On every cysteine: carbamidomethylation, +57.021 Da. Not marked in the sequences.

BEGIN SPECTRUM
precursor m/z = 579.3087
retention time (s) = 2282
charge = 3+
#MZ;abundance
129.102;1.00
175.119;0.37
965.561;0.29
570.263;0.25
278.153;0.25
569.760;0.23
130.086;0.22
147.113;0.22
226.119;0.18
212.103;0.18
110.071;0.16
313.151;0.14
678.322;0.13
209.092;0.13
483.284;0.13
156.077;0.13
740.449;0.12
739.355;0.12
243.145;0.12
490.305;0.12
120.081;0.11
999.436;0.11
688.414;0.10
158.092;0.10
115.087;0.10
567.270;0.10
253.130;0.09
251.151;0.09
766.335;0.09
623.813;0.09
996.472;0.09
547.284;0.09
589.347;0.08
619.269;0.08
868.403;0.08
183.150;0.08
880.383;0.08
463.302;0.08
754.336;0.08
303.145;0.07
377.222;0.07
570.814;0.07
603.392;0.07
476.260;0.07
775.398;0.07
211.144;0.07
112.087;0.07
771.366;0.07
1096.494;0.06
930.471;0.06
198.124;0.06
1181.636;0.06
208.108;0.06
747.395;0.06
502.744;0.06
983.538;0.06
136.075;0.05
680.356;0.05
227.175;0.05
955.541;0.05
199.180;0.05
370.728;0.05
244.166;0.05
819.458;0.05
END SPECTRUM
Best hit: KNPNTSEPQHLLVMK (prob. 99%)
Modified residues: none
Mass error: -2.5 ppm
Share of listed intensity explained: 53%
Measured neutral mass: 1734.904 Da
Stretches of unproven order: K1-N2, P3-T5, S6-E7, P8-Q9
Peak labels: y1+ (147.11), y2+ (278.15), y3+ (377.22), y4+ (490.31), y5+ (603.39), y6+ (740.45), y6++ (370.73), y8+ (965.56), y8++ (483.28), y10+ (1181.64), y13++ (747.40), b2+ (243.15), b7+ (771.37), b9+ (996.47), b10++ (567.27), b11++ (623.81), b12++ (680.36), y1-H2O+ (129.10), y1-NH3+ (130.09), b2-NH3+ (226.12), b6-NH3++ (313.15), b7-NH3+ (754.34), int(HLLV) (463.30), int(PQHL) (476.26), int(PQHLL) (589.35), int(PQHLLV) (688.41), imm(H) (110.07)

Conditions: The sample comes from Homo sapiens. Fragmentation mode: HCD.